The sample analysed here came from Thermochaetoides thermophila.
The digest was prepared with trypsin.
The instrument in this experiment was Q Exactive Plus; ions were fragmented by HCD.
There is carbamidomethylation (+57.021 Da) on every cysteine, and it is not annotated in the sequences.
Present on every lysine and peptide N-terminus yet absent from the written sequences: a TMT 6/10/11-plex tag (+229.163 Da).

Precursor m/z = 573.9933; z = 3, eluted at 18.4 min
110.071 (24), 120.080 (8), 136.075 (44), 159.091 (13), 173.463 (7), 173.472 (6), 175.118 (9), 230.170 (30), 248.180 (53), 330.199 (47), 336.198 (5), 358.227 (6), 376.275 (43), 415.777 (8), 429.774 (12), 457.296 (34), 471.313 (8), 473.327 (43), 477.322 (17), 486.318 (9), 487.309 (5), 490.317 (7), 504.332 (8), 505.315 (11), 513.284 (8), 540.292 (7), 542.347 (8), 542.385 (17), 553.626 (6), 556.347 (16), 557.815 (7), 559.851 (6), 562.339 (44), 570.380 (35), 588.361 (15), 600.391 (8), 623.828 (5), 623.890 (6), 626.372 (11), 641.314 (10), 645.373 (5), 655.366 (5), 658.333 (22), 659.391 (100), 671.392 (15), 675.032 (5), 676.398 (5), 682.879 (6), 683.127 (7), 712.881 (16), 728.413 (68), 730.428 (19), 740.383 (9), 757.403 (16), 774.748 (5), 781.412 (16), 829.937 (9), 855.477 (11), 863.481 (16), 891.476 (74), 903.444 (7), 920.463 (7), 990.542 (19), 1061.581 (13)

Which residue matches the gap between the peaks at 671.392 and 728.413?
They sit 57.021 apart, and that matches glycine (G) (residue mass 57.021).

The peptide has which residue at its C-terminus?
It is lysine (K).

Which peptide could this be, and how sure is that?
QLAEGYVAPGEK
ID confidence: 99%
Other possibilities: nothing close

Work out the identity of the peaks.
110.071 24 ?
120.080 8 ?
136.075 44 imm(Y)
159.091 13 ?
173.463 7 ?
173.472 6 ?
175.118 9 ?
230.170 30 tag ion
248.180 53 ?
330.199 47 y4++
336.198 5 ?
358.227 6 b1
376.275 43 y1
415.777 8 ?
429.774 12 ?
457.296 34 ?
471.313 8 b2
473.327 43 ?
477.322 17 ?
486.318 9 ?
487.309 5 y2-H2O
490.317 7 ?
504.332 8 ?
505.315 11 y2
513.284 8 ?
540.292 7 ?
542.347 8 b3
542.385 17 ?
553.626 6 ?
556.347 16 ?
557.815 7 ?
559.851 6 ?
562.339 44 y3
570.380 35 ?
588.361 15 ?
600.391 8 ?
623.828 5 ?
623.890 6 ?
626.372 11 ?
641.314 10 ?
645.373 5 ?
655.366 5 ?
658.333 22 ?
659.391 100 y4
671.392 15 b4
675.032 5 ?
676.398 5 ?
682.879 6 ?
683.127 7 ?
712.881 16 ?
728.413 68 b5
730.428 19 y5
740.383 9 ?
757.403 16 ?
774.748 5 ?
781.412 16 ?
829.937 9 ?
855.477 11 ?
863.481 16 a6
891.476 74 b6
903.444 7 ?
920.463 7 ?
990.542 19 b7
1061.581 13 b8

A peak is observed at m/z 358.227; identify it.
m/z 358.227 = b1; the first residue (Q), charge 1+.

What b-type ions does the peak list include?
b1, b2, b3, b4, b5, b6, b7 and b8.

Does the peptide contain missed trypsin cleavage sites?
Zero.

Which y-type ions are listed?
y1, y2, y3, y4 and y5.